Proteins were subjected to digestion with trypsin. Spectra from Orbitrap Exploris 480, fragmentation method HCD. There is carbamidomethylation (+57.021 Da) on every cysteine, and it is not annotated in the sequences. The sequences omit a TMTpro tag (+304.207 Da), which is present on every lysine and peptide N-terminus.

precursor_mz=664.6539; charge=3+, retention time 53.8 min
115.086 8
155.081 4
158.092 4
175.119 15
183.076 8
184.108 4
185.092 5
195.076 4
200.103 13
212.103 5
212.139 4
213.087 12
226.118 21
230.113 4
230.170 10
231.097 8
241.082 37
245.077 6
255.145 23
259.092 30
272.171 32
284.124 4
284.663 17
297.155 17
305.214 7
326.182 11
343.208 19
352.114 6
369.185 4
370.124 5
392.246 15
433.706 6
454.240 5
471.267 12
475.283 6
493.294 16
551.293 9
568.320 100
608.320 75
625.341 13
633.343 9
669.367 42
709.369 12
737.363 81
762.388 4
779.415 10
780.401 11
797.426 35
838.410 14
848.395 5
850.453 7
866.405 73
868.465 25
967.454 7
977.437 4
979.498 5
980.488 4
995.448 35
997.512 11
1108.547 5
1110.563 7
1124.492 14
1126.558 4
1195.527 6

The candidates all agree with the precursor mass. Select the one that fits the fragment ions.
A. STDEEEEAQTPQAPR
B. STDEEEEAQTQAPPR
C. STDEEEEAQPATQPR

A
Matched b and y ion counts: 19 for A, 17 for B and 15 for C.

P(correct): 99%
Peaks accounted for:
y1+: 175.119
y2+: 272.171
y3+: 343.208
y4+: 471.267
y5+: 568.320
y5++: 284.663
y6+: 669.367
y7+: 797.426
y8+: 868.465
y9+: 997.512
y10+: 1126.558
b1+: 392.246
b2+: 493.294
b3+: 608.320
b4+: 737.363
b5+: 866.405
b6+: 995.448
b7+: 1124.492
b8+: 1195.527
y1-NH3+: 158.092
y2-NH3+: 255.145
y3-NH3+: 326.182
y4-NH3+: 454.240
y5-NH3+: 551.293
y7-H2O+: 779.415
y7-NH3+: 780.401
y8-H2O+: 850.453
y9-H2O+: 979.498
y9-NH3+: 980.488
y10-H2O+: 1108.547
b2-H2O+: 475.283
b5-H2O+: 848.395
b6-H2O+: 977.437
a4+: 709.369
a5+: 838.410
a6+: 967.454
AQ internal: 200.103
QT-H2O internal: 212.103
PQ internal: 226.118
QT internal: 230.113
EE-CO internal: 231.097
EE-H2O internal: 241.082
DE internal: 245.077
EE internal: 259.092
PQA internal: 297.155
cleaved tag: 305.214